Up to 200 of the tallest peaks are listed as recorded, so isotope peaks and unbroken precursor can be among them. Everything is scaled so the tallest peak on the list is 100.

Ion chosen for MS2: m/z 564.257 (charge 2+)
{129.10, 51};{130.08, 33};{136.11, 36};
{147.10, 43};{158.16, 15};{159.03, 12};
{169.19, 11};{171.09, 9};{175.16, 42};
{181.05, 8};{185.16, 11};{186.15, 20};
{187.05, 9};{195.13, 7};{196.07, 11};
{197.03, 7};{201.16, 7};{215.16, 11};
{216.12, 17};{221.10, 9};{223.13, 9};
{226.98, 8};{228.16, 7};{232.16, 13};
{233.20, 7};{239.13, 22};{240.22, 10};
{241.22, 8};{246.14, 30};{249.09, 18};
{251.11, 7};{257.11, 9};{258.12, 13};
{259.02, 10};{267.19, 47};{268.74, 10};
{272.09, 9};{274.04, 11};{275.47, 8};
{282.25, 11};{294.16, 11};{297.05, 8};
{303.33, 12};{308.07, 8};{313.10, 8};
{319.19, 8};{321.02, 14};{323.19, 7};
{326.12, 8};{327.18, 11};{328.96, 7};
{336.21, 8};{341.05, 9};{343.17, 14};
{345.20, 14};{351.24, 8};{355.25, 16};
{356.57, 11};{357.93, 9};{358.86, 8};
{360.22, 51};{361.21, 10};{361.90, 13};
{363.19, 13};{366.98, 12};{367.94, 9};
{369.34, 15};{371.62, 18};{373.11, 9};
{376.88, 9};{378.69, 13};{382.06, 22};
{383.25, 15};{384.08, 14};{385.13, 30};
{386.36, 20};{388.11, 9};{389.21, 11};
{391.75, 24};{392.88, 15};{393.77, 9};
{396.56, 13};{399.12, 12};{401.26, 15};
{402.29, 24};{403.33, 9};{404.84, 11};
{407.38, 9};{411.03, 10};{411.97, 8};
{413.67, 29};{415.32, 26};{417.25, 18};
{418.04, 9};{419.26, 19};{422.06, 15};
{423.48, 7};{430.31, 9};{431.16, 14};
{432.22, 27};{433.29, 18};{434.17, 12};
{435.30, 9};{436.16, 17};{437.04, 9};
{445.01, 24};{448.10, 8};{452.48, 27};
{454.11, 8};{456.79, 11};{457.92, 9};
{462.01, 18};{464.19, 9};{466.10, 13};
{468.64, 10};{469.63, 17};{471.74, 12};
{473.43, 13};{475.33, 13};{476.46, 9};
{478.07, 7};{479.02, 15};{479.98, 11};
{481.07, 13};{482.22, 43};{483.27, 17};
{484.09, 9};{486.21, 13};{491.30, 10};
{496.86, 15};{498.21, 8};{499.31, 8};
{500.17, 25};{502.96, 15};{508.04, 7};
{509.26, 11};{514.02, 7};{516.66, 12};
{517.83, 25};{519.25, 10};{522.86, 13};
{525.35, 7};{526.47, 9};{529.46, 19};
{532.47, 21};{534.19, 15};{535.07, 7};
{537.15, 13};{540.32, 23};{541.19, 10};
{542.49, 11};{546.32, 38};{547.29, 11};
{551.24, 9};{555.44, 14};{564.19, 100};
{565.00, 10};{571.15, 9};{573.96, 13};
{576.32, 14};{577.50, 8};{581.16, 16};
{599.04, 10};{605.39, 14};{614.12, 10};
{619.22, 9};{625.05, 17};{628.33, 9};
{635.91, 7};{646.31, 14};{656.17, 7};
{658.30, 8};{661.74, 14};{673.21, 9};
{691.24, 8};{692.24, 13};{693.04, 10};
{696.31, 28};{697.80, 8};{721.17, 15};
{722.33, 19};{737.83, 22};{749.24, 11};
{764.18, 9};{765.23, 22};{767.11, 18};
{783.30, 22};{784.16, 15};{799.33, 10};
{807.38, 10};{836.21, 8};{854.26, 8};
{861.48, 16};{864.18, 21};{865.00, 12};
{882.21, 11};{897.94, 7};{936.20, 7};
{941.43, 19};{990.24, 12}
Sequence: AGLCSS(ph)PWVK (0.60); alternatively AGLCS(ph)SPWVK (0.40)
The peaks do not settle the modification site.
Protein: Integrin beta-4 (Itgb4, Q64632); Position in protein: 2-11; Organism: Rattus norvegicus; Observed mass: 1126.499 Da
Identified fragments, taking the likeliest candidate: 129.10 b2; 147.10 y1; 246.14 y2; 327.18 b4-H2O; 345.20 b4; 432.22 y3 or b5; 529.46 y4; 555.44 parent-H2O++; 696.31 y5; 783.30 y6

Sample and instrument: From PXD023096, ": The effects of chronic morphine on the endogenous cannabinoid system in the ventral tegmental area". Sample organism: Rattus norvegicus. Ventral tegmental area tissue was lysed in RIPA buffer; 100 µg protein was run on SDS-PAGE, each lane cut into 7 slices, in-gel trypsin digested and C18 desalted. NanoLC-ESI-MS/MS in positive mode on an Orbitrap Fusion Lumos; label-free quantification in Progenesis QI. Conditions of this sample: strain: Sprague Dawley; material: ventral tegmental area tissue; extract: RIPA lysate, SDS-PAGE in-gel trypsin digest. What were the spectra measured on? Orbitrap Fusion Lumos. Fragment tolerance: 0.5 m/z.